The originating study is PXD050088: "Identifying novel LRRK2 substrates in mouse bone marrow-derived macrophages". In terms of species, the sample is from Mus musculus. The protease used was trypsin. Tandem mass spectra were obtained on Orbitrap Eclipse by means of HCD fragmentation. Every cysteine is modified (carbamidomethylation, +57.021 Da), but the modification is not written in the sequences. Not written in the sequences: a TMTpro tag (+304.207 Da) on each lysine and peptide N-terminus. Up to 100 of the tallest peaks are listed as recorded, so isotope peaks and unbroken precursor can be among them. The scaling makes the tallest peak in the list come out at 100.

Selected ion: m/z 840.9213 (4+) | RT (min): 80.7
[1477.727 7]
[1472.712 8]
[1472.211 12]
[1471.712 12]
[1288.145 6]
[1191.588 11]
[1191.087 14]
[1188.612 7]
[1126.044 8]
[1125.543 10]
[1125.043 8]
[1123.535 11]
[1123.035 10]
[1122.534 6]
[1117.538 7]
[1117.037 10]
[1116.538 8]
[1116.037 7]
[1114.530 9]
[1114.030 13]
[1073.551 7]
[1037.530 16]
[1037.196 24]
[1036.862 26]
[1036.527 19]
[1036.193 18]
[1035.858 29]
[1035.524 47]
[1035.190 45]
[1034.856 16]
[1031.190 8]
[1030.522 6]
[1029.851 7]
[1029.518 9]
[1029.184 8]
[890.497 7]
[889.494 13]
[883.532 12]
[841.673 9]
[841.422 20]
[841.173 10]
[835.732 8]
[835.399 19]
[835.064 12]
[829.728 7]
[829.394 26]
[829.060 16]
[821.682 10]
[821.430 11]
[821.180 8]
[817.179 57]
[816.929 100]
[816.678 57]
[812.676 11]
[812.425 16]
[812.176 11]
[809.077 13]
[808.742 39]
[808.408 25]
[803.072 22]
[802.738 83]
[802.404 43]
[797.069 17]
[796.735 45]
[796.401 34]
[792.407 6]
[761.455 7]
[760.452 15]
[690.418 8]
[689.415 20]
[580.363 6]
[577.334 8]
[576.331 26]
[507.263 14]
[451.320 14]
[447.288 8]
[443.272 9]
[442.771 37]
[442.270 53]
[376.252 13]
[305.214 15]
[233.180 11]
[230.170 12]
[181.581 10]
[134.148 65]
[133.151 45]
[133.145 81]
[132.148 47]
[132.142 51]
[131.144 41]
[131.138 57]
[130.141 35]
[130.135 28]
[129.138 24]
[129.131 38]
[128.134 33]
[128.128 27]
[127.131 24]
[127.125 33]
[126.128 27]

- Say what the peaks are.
  451.320: y1; 580.363: y2; 883.532: y4; 442.270: y4^2; 376.252: b1; 447.288: b2; 576.331: b3; 689.415: b4; 760.452: b5; 889.494: b6; 305.214: intact tag; 126.128: reporter ion; 127.125: reporter ion; 127.131: reporter ion; 128.128: reporter ion; 128.134: reporter ion; 129.131: reporter ion; 129.138: reporter ion; 130.135: reporter ion; 130.141: reporter ion; 131.138: reporter ion; 131.144: reporter ion; 132.142: reporter ion; 132.148: reporter ion; 133.145: reporter ion; 133.151: reporter ion; 134.148: reporter ion; 442.771: y4^2 iso1; 443.272: y4^2 iso2; 577.334: b3 iso1; 690.418: b4 iso1; 761.455: b5 iso1; 890.497: b6 iso1

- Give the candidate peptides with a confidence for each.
  AAELAETQS[+79.9663]EEEKEEDFREK
Confidence: 0.98